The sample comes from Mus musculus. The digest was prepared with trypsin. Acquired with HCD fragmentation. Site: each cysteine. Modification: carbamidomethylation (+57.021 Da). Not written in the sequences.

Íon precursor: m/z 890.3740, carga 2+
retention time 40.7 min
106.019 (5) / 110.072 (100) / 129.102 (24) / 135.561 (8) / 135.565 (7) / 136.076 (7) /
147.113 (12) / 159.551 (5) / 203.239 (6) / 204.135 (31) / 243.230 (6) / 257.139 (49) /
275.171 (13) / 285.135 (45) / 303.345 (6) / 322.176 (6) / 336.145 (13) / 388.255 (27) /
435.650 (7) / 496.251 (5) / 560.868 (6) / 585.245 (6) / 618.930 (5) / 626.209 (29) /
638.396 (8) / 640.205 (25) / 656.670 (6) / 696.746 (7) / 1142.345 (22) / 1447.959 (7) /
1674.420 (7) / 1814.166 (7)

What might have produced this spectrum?
HFCCFDCDHILAGK [confident, 99%]

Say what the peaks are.
imm H 110.072
y(1)-H2O 129.102
y(1) 147.113
y(2) 204.135
a(2) 257.139
y(3) 275.171
b(2) 285.135
y(4) 388.255
y(6) 638.396
b(9)^2 640.205
b(10)^2 696.746
b(8) 1142.345

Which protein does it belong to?
Testin (Tes, P47226), residues 327 to 340.

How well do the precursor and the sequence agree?
The calculated m/z is 890.3736, so the error is +0.4 ppm.

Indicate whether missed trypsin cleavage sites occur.
Count: 0.

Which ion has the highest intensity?
That peak, m/z 110.072, is imm H: the immonium ion of histidine.